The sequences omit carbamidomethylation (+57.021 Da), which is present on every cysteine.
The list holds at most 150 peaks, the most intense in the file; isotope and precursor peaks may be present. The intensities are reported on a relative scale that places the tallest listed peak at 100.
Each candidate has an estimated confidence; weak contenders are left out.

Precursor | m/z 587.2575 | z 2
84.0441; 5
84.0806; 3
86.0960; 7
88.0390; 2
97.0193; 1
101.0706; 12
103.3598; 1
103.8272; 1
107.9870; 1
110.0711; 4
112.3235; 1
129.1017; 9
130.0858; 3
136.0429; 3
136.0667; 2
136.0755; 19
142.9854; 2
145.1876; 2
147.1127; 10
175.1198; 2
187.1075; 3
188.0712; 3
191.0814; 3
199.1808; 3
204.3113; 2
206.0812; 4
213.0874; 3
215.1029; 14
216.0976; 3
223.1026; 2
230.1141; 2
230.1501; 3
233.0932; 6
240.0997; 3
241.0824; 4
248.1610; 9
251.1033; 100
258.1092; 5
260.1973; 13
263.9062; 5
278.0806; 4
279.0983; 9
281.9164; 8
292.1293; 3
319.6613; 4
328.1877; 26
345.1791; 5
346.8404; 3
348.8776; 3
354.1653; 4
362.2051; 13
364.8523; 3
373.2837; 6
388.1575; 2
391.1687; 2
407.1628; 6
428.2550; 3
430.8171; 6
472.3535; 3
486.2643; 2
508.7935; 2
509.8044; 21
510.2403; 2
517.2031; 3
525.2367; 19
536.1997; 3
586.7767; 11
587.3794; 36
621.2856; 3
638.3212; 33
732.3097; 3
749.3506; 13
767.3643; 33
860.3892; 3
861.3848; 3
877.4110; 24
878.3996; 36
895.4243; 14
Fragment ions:
- a2, 251.1033
- y7-NH3, 878.3996
- y5, 638.3212
- y6, 767.3643
- y7-H2O, 877.4110
- y4, 525.2367
- imm Y, 136.0755
- y7, 895.4243
- y3, 362.2051
- y6-H2O, 749.3506
- imm Q, 101.0706
- y1, 147.1127
- y2, 248.1610
- b2, 279.0983
- y1-H2O, 129.1017
- imm L/I, 86.0960
- b3, 407.1628
- imm E-H2O, 84.0441
- y3-NH3, 345.1791
- internal QE, 258.1092
- internal M(diox)N, 278.0806
- y5^2, 319.6613
- y2-H2O, 230.1501
- y1-NH3, 130.0858
- internal YQ, 292.1293
- internal NT, 216.0976
- imm K-NH3, 84.0806
- internal QE-H2O, 240.0997
- b4, 536.1997
- y5-NH3, 621.2856
- a1, 88.0390
- internal LM(diox)N, 391.1687
- internal QE-CO, 230.1141
Call: DYQELM(diox)NTK [0.90]
Formula: C48H76N12O20S; Precursor mass error: -1.3 ppm; Intensity explained: 64%; Bond coverage: 7 of 8; Species: Homo sapiens; Neutral mass: 1172.500 Da

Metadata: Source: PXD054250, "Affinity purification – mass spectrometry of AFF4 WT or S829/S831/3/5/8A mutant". The sample is from Homo sapiens. Sample conditions: strain: HEK293T; material: cells; treatment: insulin; dose: 100 nM; time: 30 min; extract: anti-FLAG immunoprecipitation. Proteolytic enzyme: trypsin. The instrument was Orbitrap Fusion Lumos. Multiply charged fragments may be listed at their singly charged m/z, since the data were charge-deconvoluted.